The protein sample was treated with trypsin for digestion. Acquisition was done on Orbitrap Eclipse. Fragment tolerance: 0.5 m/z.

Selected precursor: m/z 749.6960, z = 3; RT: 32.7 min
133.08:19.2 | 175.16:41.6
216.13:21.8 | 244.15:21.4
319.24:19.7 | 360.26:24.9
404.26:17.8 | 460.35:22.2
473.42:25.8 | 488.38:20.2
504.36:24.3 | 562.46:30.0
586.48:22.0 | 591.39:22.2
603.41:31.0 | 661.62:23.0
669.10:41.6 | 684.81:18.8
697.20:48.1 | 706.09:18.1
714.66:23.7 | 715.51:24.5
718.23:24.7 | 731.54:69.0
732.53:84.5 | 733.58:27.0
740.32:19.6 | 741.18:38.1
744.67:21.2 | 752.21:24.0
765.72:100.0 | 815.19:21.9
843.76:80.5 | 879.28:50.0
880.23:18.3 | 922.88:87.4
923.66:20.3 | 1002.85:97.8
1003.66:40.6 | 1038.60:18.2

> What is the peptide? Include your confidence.
NEC[+57.0215]SAGVHAGRPQPTFYTVR
Probability: 0.99
Runners-up: none

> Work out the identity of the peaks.
175.16 is y1+, 216.13 is a2+, 244.15 is b2+, 404.26 is b3+, 586.48 is y16+++, 661.62 is y11++, 669.10 is y18+++, 697.20 is y12++, 718.23 is b7+, 731.54 is b14++, 765.72 is y13++, 815.19 is y14++, 843.76 is y15++, 879.28 is y16++, 922.88 is y17++, 1002.85 is y18++

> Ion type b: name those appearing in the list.
b2, b3, b7 and b14.